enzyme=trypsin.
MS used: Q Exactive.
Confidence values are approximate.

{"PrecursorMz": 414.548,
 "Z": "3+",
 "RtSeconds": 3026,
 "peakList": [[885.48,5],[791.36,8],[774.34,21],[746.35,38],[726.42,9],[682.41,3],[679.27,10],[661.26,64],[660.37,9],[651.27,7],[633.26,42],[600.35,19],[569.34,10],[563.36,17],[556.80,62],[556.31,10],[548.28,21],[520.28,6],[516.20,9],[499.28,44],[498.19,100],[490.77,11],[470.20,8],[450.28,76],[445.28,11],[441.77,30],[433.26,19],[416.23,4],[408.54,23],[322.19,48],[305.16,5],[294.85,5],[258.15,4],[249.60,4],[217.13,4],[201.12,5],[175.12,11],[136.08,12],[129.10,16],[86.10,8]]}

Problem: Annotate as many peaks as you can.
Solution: y1 +R 175.12; y2 +F 322.19; y3 +K 450.28; y4 +L 563.36; y5 +Y 726.42; y6(2+) +R 441.77; y6(3+) 294.85; y7(2+) +D 499.28; y8(2+) +D 556.80; b4 516.20; b5 +Y 679.27; y2-NH3 305.16; y3-NH3 433.26; y3-NH3(2+) 217.13; y7-NH3(2+) 490.77; y8-NH3(2+) 548.28; b4-H2O 498.19; b4-H2O(2+) 249.60; b5-H2O 661.26; b6-H2O 774.34; a5 651.27; precursor-H2O(3+) 408.54; imm L/I 86.10; imm Y 136.08

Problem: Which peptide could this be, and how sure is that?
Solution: EDDRYLKFR (confident)